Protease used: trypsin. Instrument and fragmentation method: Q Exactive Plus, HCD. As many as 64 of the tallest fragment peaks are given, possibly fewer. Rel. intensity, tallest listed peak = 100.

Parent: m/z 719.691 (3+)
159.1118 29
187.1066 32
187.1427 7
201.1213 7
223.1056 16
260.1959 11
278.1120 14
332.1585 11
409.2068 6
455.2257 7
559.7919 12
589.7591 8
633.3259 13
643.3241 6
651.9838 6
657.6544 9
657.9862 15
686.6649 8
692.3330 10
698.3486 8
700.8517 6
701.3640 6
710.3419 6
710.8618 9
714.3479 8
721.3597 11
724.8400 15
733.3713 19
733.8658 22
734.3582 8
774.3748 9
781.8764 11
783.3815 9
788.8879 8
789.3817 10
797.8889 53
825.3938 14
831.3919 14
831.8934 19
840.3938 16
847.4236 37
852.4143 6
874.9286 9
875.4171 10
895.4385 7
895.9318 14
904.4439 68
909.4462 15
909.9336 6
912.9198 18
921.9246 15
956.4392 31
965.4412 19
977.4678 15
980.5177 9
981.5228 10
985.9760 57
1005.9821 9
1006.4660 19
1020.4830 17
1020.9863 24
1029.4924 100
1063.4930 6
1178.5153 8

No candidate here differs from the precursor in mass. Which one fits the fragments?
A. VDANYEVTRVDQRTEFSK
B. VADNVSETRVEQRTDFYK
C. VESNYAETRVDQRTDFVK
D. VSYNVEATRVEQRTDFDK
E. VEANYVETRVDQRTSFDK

VSYNVEATRVEQRTDFDK, labeled D. For the b and y ions, the match counts are 3 for A, 2 for B, 4 for C, 13 for D and 4 for E.

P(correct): 99%
Peak annotations:
159.1118 a2
187.1066 b2
278.1120 internal-YN
332.1585 b3-H2O
409.2068 y3
455.2257 y7++
657.6544 y16+++
657.9862 y16+++ isotope
686.6649 y17+++
692.3330 b6
733.3713 y12++
788.8879 y13-H2O++
789.3817 y13-NH3++
797.8889 y13++
847.4236 y14++
874.9286 b15++
895.4385 y15-H2O++
895.9318 y15-NH3++
904.4439 y15++
909.4462 y7
977.4678 y16-NH3++
985.9760 y16++
1005.9821 b17++
1020.4830 y8-H2O
1020.9863 y17-NH3++
1029.4924 y17++